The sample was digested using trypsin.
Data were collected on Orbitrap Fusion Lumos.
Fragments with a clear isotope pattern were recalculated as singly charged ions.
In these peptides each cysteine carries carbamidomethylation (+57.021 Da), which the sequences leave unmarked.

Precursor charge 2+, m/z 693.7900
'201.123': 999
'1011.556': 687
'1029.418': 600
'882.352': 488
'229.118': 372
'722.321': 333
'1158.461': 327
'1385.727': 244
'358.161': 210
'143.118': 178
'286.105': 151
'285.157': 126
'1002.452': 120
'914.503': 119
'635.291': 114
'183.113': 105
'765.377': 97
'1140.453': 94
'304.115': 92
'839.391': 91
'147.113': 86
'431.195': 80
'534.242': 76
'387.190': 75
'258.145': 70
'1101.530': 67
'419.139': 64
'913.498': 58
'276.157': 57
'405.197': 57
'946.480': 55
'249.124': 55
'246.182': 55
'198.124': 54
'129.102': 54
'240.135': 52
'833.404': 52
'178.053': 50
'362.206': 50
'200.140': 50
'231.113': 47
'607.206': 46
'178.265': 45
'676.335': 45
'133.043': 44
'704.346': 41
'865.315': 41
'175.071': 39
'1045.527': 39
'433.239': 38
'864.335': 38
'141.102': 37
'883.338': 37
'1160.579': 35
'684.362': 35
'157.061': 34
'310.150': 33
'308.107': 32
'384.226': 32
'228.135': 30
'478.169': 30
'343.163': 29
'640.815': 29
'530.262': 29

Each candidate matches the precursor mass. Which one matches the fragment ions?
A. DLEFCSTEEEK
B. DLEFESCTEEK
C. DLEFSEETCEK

A

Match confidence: almost certain
Labelled peaks:
201.123: a2
1029.418: y8
882.352: y7
229.118: b2
722.321: y6
1158.461: y9
358.161: b3
635.291: y5
1140.453: y9-H2O
147.113: y1
534.242: y4
387.190: y3-H2O
258.145: y2-H2O
276.157: y2
405.197: y3
129.102: y1-H2O
133.043: Imm-C(cam)
864.335: y7-H2O
308.107: internal-FC